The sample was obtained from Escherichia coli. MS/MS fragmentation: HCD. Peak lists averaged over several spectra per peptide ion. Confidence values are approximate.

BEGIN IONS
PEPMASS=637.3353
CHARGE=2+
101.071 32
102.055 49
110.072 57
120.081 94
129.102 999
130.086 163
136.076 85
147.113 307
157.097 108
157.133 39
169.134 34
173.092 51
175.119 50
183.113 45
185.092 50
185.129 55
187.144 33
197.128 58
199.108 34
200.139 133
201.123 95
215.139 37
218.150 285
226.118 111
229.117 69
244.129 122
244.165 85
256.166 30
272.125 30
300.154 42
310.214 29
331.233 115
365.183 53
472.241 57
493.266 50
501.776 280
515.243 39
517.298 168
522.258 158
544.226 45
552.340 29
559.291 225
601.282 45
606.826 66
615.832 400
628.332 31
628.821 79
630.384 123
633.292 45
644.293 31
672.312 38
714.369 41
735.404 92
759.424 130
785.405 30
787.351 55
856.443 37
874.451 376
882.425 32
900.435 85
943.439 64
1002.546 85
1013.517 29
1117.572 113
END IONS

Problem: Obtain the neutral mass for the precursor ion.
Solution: The m/z less the proton mass (1.00728), all multiplied by 2, is 1272.656 Da.

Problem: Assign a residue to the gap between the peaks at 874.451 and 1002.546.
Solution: The separation is 128.095, consistent with lysine (K) at residue mass 128.095.

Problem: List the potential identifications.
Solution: (+43.01)-LDKDELGEIAK [confident]

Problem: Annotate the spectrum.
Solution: {"y1 +K": 147.113, "y2 +A": 218.150, "y3 +I": 331.233, "y5 +GE": 517.298, "y6 +L": 630.384, "y7 +E": 759.424, "y8 +D": 874.451, "y9 +K": 1002.546, "y9++": 501.776, "y10 +D": 1117.572, "y10++": 559.291, "b1 +(+43.01)-L": 157.097, "b2 +D": 272.125, "b4 +KD": 515.243, "b5 +E": 644.293, "b8 +LGE": 943.439, "y1-NH3": 130.086, "y2-H2O": 200.139, "y2-NH3": 201.123, "y8-H2O": 856.443, "y9-NH3++": 493.266, "a1": 129.102, "a2": 244.129, "precursor-H2O++": 628.332, "precursor-NH3++": 628.821, "int. IA-CO": 157.133, "int. IA": 185.129, "int. ELG": 300.154, "imm(E)": 102.055}

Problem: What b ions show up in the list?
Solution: b1, b2, b4, b5 and b8.

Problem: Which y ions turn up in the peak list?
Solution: y1, y2, y3, y5, y6, y7, y8, y9 and y10.

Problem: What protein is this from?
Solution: Methylglyoxal reductase DkgA (dkgA, Q46857), residues 249 to 259.